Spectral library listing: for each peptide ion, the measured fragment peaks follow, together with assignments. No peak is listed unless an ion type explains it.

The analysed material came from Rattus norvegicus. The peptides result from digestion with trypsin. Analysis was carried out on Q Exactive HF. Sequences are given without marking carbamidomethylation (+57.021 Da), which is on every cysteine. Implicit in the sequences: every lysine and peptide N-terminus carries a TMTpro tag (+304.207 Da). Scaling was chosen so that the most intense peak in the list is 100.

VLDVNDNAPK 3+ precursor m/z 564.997
186.087=1 int(NA)
187.108=3 int(DV-28)
202.082=2 int(ND-28)
214.119=2 int(VN)
215.103=1 int(DV)
229.118=2 int(LD)
230.077=9 int(ND)
305.214=7 cleaved tag
329.145=2 int(DVN)
344.120=3 int(NDN)
376.288=4 a1
404.283=23 b1
415.157=1 int(NDNA)
451.320=32 y1
517.367=15 b2
548.373=100 y2
619.410=4 y3
632.394=83 b3
703.467=3 a4
716.427=2 y4-17
731.462=30 b4
733.453=1 y4
827.491=1 b5-18
831.454=2 y5-17
845.505=7 b5
960.532=17 b6
1057.549=2 b7-17
1074.575=5 b7
1128.587=2 b8-17
1145.612=8 b8
Reliability: 0.99

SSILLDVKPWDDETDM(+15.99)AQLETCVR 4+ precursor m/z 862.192
175.119=5 y1
229.118=1 int(LD)
256.144=3 int(PW-28)
263.070=2 int(DM(+15.99))
274.187=1 y2
284.139=3 int(PW)
305.214=7 cleaved tag
342.202=2 int(LLD)
392.246=2 b1
399.166=3 int(PWD)
434.218=3 y3
479.278=4 b2
514.193=4 int(PWDD)
532.377=3 int(VK)
535.266=11 y4
564.368=2 a3
574.352=1 b3-18
592.363=17 b3
643.236=3 int(PWDDE)
646.299=1 y5-18
647.405=7 int(DVK)
664.308=18 y5
705.447=21 b4
744.286=1 int(PWDDET)
760.489=3 int(LDVK)
777.392=25 y6
818.531=6 b5
887.440=3 y7-18
888.425=3 y7-17
905.451=15 y7
933.558=16 b6
976.488=13 y8
1004.627=1 a7
1032.627=5 b7
1059.525=4 y9-64
1123.523=3 y9
1174.550=2 y10-64
1238.551=2 y10
1275.599=2 y11-64
1339.595=1 y11
1436.934=10 a8
1446.919=2 b8-18
1464.928=100 b8
1519.669=1 y13-64
1634.698=1 y14-64
1720.065=2 a10
1748.057=3 b10
1863.089=6 b11
1917.828=3 y16-64
1963.809=1 y16-18
1978.115=5 b12
1981.826=3 y16
2414.128=2 y17
Reliability: 0.99